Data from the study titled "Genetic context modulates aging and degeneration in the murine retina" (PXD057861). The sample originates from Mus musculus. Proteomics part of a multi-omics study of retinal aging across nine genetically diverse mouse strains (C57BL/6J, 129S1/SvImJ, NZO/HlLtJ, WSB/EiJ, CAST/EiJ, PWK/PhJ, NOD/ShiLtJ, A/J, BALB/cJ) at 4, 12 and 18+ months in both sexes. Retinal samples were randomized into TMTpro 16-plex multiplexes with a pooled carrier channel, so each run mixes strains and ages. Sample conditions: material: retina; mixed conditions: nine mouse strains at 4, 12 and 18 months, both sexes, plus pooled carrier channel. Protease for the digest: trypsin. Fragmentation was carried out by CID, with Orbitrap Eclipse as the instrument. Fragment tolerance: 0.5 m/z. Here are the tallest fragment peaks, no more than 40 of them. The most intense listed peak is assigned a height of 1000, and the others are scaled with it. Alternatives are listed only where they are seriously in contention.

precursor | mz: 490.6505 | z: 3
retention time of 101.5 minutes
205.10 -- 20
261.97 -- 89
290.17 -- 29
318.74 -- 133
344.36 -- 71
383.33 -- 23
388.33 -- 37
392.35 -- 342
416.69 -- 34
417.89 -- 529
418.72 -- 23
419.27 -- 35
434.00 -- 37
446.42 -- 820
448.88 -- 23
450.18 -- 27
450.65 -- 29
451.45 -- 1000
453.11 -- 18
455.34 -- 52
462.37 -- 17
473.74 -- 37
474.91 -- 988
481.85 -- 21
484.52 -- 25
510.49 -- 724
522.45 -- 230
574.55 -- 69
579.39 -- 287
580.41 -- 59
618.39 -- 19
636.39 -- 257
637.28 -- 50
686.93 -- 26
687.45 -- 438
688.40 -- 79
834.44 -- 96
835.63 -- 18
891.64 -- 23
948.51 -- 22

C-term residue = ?
Lysine [K].

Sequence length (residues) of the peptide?
9 residues long.

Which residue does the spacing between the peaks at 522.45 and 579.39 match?
The spacing of 56.94 matches glycine (G), whose residue mass is 57.02.

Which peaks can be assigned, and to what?
y1 +K(+304.21): 451.45
y2 +A: 522.45
y2(2+): 261.97
y3 +G: 579.39
y3(2+): 290.17
y4 +G: 636.39
y4(2+): 318.74
y5(2+) +F: 392.35
y6(2+) +L: 448.88
b3 +(+304.21)-VGL: 574.55
b4 +L: 687.45
b4(2+): 344.36
b5 +F: 834.44
b5(2+): 417.89
b6 +G: 891.64
b6(2+): 446.42
b7 +G: 948.51
b7(2+): 474.91
b8(2+) +A: 510.49
y3 M+1: 580.41
y4 M+1: 637.28
b4 M+1: 688.40
b5 M+1: 835.63

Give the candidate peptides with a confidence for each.
(+304.21)-VGLLFGGAK(+304.21)
P(correct): 99%

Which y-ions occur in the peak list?
y1, y2, y3, y4, y5 and y6.

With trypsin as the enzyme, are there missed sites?
No missed sites.